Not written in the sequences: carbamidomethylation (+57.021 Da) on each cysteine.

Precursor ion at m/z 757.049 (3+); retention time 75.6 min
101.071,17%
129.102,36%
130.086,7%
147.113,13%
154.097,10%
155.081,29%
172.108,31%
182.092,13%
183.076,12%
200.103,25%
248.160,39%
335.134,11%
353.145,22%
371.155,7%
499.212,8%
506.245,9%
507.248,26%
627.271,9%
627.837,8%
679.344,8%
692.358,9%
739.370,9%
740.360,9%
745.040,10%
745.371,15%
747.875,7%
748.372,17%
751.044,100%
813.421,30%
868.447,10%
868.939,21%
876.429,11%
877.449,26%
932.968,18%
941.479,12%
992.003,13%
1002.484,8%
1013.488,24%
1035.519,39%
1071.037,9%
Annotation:
101.071: a1
129.102: y1-H2O
130.086: y1-NH3
147.113: y1
172.108: a2
182.092: b2-H2O
183.076: b2-NH3
200.103: b2
248.160: y2
371.155: b4-NH3
499.212: b5-NH3
506.245: y4
507.248: y8²⁺
627.271: b6-NH3
627.837: y10²⁺
692.358: y11²⁺
739.370: b7-H2O
740.360: b7-NH3
747.875: y12-H2O²⁺
748.372: y6
751.044: p-H2O³⁺
813.421: y13²⁺
868.447: y14-H2O²⁺
868.939: y14-NH3²⁺
876.429: y7
877.449: y14²⁺
932.968: y15-NH3²⁺
941.479: y15²⁺
992.003: y16²⁺
1002.484: b17-H2O²⁺
1013.488: y8
1035.519: y17²⁺
1071.037: y18²⁺
Match: QASTQQIEELKHQLEEETK
ID confidence: 0.99
Molecular formula: C95H157N27O37
Calculated monoisotopic mass: 2268.1234 Da
Share of listed intensity explained: 86%
Protein match: Myosin-8 (MYH8, P13535)
Organism: Homo sapiens
Observed mass: 2268.125 Da

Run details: The analysed material came from Homo sapiens. The sample: method: strong cation exchange fractionation; extract: strong cation exchange peptide fraction; fraction: SCX fraction 5. Protease for the digest: trypsin. Tandem mass spectra were obtained by HCD.